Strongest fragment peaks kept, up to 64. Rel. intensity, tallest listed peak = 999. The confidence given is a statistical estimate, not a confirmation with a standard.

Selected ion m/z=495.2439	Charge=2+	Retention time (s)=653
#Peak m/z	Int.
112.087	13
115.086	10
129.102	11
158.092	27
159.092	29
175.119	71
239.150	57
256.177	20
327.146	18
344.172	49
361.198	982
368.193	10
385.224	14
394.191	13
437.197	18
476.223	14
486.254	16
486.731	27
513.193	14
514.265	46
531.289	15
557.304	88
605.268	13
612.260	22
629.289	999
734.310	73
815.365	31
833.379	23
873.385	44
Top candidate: VREEDWR 99%
Modified residues: none; Formula: C42H64N14O14; Calculated mass: 988.4726 Da; Mass error: +0.6 ppm; Matched intensity: 92%; Cleavages seen: 5 of 6; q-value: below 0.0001; Source protein: Aspartate--tRNA(Asp/Asn) ligase (aspS, B2UKU7); Position in protein: 363-369; Organism: Akkermansia muciniphila; Neutral mass: 988.473 Da; Order not fixed by the main ion series: V1-R2
Marked peaks:
| m/z | ion |
|---|---|
| 112.087 | immonium R-NH3 |
| 158.092 | y1-NH3 |
| 159.092 | immonium W |
| 175.119 | y1 |
| 239.150 | b2-NH3 |
| 256.177 | b2 |
| 344.172 | y2-NH3 |
| 361.198 | y2 |
| 368.193 | b3-NH3 |
| 437.197 | y6-NH3^2 |
| 476.223 | y3 |
| 486.731 | prec-NH3^2 |
| 514.265 | b4 |
| 605.268 | y4 |
| 612.260 | b5-NH3 |
| 629.289 | b5 |
| 734.310 | y5 |
| 815.365 | b6 |
| 873.385 | y6-NH3 |

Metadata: Sample species: Akkermansia muciniphila ATCC BAA-835. The sample: strain: MucT (ATCC BAA-835); material: cells; medium: basal medium; treatment: vehicle control; time: 12 h. Protease used: trypsin. For these measurements the instrument was Orbitrap Exploris 480 and fragmentation was done by HCD.